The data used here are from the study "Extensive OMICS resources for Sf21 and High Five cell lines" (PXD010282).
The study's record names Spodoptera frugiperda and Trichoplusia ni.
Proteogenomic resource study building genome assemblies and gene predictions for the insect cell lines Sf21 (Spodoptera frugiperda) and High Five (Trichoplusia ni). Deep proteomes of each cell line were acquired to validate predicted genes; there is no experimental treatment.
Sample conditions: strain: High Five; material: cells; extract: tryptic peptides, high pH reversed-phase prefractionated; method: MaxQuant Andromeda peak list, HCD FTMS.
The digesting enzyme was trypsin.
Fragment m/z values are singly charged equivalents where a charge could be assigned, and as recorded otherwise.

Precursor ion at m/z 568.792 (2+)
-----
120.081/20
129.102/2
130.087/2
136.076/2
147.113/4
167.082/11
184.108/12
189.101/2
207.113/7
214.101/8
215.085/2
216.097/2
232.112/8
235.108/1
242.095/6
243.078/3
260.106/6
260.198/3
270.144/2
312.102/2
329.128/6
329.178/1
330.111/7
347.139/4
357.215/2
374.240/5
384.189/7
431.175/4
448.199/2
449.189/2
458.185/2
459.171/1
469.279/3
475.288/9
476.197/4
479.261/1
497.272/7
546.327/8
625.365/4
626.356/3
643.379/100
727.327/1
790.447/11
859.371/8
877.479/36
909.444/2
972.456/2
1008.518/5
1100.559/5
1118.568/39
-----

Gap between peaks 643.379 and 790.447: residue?
Here the gap is 147.068, a match for phenylalanine (F) with its residue mass of 147.068.

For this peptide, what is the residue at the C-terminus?
That is lysine (K).

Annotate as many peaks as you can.
y_1+ +K 147.113, y_2+ +L 260.198, y_3+ +N 374.240, y_4+ +T 475.288, y_5+ +A 546.327, y_6+ +P 643.379, y_7+ +F 790.447, y_8+ +S 877.479, y_9+ +M 1008.518, b_2+ +QM 260.106, b_3+ +S 347.139, y_1-H2O+ 129.102, y_1-NH3+ 130.087, y_3-NH3+ 357.215, y_6-H2O+ 625.365, y_6-NH3+ 626.356, b_2-H2O+ 242.095, b_2-NH3+ 243.078, b_3-H2O+ 329.128, b_3-NH3+ 330.111, b_4-H2O+ 476.197, b_8-H2O+ 859.371, b_9-H2O+ 972.456, a_2+ 232.112, int SF-CO 207.113, int TN 216.097, int SF 235.108, int PAT 270.144, int PATN 384.189, int PATNL 497.272, Imm-F 120.081

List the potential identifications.
1) QMSFPATNLK | almost certain, 99%